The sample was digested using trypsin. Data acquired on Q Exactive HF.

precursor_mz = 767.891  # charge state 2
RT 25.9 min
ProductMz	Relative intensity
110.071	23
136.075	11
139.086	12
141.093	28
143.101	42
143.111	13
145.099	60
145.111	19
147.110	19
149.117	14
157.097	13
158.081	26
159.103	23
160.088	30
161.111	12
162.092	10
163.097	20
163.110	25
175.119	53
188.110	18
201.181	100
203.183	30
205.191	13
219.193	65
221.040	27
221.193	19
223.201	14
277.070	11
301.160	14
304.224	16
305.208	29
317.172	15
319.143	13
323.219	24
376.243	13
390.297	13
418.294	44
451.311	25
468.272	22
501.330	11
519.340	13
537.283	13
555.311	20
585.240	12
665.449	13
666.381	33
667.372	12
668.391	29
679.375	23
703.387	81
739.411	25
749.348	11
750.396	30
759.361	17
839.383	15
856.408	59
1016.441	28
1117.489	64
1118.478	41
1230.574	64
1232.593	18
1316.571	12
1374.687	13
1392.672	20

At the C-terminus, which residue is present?
Arginine [R].

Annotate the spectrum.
{"y1 +R": 175.12, "y6": 759.36, "y7 +P": 856.41, "y8 +C(cam)": 1016.44, "y9 +T": 1117.49, "b1 +(itraq8)-L": 418.29, "b2 +T": 519.34, "b3 +C(cam)": 679.38, "y7-NH3": 839.38, "b2-H2O": 501.33, "a1": 390.30}

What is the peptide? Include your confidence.
(itraq8)-LTC(cam)PPC(cam)NNVR, probability 0.99

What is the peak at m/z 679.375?
Ion: b3. m/z: 679.375. Corresponds to the first 3 residues (LTC), charge 1+.

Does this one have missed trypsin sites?
No.

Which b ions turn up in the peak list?
b1, b2 and b3.